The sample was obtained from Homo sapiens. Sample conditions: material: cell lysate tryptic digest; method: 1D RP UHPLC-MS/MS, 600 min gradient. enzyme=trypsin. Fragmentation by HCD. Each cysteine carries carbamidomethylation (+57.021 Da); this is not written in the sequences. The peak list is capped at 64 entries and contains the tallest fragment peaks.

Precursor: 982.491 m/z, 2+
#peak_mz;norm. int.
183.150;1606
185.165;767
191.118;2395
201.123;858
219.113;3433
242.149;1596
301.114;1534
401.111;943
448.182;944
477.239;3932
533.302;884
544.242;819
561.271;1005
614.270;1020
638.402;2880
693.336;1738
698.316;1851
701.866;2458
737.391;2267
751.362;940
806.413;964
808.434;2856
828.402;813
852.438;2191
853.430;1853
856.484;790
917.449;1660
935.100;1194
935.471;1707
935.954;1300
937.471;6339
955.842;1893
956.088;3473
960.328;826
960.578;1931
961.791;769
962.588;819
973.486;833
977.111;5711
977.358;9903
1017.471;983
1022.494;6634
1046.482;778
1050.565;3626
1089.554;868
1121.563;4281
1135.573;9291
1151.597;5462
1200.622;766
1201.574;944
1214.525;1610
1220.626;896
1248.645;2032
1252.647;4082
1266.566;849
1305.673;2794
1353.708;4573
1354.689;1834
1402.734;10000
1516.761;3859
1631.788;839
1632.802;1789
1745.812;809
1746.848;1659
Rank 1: AFLDNPGILSELCGTLSR selected as M+1
Estimated probability: 0.50
Other candidates: AFLDN[Deamidated]PGILSELCGTLSR 0.35
Precursor neutral mass: 1962.967 Da (M+1 peak)
Fragment matches (first sequence): 1402.734 = y13; 1135.573 = y10; 1022.494 = y9; 937.471 = y17-H2O++; 1252.647 = b12-H2O; 1516.761 = y14; 219.113 = b2; 1305.673 = y12; 701.866 = y13++; 191.118 = a2; 1248.645 = y11; 698.316 = b7-NH3; 1632.802 = y15 isotope; 693.336 = y6; 935.471 = y8; 917.449 = y8-H2O; 561.271 = b5; 806.413 = y7; 533.302 = y5; 201.123 = int(LS); 1631.788 = y15; 973.486 = parent-NH3++; 544.242 = b5-NH3